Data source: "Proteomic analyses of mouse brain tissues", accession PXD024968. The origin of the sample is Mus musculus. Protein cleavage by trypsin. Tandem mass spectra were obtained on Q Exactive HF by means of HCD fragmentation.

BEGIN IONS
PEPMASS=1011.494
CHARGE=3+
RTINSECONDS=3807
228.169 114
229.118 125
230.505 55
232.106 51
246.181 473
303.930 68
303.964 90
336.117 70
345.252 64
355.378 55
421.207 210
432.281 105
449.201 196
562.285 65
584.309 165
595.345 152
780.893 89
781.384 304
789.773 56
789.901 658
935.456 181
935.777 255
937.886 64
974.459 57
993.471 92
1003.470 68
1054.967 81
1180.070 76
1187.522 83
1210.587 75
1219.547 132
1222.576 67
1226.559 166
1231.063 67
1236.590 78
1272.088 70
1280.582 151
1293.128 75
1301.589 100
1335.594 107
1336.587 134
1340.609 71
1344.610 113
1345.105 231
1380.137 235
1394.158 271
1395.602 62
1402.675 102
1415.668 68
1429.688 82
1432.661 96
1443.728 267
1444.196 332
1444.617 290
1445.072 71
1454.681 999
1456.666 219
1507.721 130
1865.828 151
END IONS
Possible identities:
1. IDGYIISYREEDQPADRWTEYSVVK 0.90
Formula: C136H202N34O45
Bonds covered: 9 of 24
Protein's organism: Mus musculus
Measured neutral mass: 3031.460 Da
Residues whose order the peaks leave open: I1-D2, G3-Y4, I6-D12, Q13-D16, R17-E20, V24-K25
Peak annotations:
| m/z | ion |
|---|---|
| 228.169 | y2-H2O |
| 229.118 | b2 |
| 246.181 | y2 |
| 336.117 | internal-DGY |
| 345.252 | y3 |
| 421.207 | a4 |
| 432.281 | y4 |
| 449.201 | b4 |
| 562.285 | b5 |
| 584.309 | y9^2 |
| 595.345 | y5 |
| 780.893 | y13-H2O^2 |
| 781.384 | y13-NH3^2 |
| 789.901 | y13^2 |
| 935.456 | y23^3 |
| 1219.547 | b20^2 |
| 1335.594 | b22-H2O^2 |
| 1344.610 | b22^2 |
| 1345.105 | b22^2 M+1 |
| 1394.158 | b23^2 |
| 1402.675 | y23^2 |
| 1454.681 | b12 |
| 1865.828 | b16 |